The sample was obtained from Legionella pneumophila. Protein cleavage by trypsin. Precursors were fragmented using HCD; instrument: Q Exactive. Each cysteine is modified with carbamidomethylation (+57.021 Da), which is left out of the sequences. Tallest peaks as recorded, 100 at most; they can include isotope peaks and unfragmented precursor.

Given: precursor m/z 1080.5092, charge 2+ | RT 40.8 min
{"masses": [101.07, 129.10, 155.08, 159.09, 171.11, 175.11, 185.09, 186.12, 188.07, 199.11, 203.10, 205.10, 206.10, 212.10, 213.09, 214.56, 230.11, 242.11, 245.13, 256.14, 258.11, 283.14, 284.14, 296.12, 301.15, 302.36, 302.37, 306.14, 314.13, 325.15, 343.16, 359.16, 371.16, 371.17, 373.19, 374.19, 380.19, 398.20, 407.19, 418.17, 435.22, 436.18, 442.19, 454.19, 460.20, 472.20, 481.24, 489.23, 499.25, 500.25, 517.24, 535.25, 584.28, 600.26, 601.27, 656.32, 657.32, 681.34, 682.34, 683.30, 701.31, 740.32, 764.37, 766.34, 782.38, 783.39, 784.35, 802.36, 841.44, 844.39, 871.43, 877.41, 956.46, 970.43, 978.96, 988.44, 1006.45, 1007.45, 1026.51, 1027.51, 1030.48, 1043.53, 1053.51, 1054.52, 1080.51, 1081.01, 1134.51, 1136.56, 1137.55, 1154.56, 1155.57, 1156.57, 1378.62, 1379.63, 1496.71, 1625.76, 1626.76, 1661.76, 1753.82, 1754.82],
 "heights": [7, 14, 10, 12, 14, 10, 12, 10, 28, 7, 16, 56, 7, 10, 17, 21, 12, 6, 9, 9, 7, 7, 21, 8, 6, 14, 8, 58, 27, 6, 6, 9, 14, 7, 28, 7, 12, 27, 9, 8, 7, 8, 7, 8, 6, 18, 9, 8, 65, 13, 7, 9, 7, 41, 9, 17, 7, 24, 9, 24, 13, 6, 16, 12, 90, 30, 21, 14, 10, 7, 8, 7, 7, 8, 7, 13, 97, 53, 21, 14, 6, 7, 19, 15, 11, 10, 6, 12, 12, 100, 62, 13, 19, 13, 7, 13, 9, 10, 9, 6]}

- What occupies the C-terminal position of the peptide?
  Tryptophan (W).

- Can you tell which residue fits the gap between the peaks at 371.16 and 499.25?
  With a residue mass of 128.09, lysine (K) matches the gap of 128.09.

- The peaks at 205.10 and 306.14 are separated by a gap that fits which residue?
  They sit 101.04 apart, and that matches threonine (T) (residue mass 101.05).

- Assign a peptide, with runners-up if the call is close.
  1. TPDGKPWPFQPGSTEQTTW [99%]

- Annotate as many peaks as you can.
  1154.56 b10; 1006.45 y9; 782.38 b7; 499.25 b5; 1155.57 b10 iso1; 306.14 y2; 205.10 y1; 1007.45 y9 iso1; 600.26 int PGSTEQ; 783.39 b7 iso1; 373.19 int PFQ; 314.13 b3; 398.20 int PDGK; 681.34 int PDGKPW; 1026.51 b9; 284.14 int PW; 1378.62 y12; 472.20 int PGSTE; 656.32 int PWPFQ; 213.09 int PD; 203.10 int TT; 764.37 b7-H2O; 1027.51 b9 iso1; 371.16 b4; 171.11 a2; 1625.76 b15; 1379.63 y12 iso1; 988.44 y9-H2O; 500.25 b5 iso1; 1156.57 b10 iso2; 185.09 int PD-CO; 159.09 Imm-W; 1137.55 b10-NH3; 1136.56 b10-H2O; 230.11 int QT; 1080.51 precursor++; 155.08 int PG; 1081.01 precursor++ iso1; 212.10 int QT-H2O; 1661.76 y14; 186.12 int GK; 175.11 int TT-CO; 245.13 int PF; 359.16 int TEQ; 1626.76 b15 iso1; 407.19 y3; 682.34 int PDGKPW iso1; 1753.82 b16; 601.27 int PGSTEQ iso1; 256.14 int PW-CO; 481.24 b5-H2O; 535.25 y4; 296.12 b3-H2O; 657.32 int PWPFQ iso1; 199.11 b2; 101.07 Imm-Q; 877.41 b16++; 1496.71 b14; 283.14 int QPG; 517.24 y4-H2O; 206.10 y1 iso1; 374.19 int PFQ iso1; 258.11 int EQ; 343.16 a4; 242.11 int PGS; 301.15 int DGK; 1754.82 b16 iso1; 1134.51 y10; 460.20 int TEQT

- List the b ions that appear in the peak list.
  b2, b3, b4, b5, b7, b9, b10, b14, b15 and b16.

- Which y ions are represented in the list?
  y1, y2, y3, y4, y9, y10, y12 and y14.

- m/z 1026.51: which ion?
  That peak, m/z 1026.51, is b9: the first 9 residues (TPDGKPWPF), charge 1+.

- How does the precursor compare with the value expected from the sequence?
  The calculated m/z equals 1080.5053; accordingly, the error equals +3.6 ppm.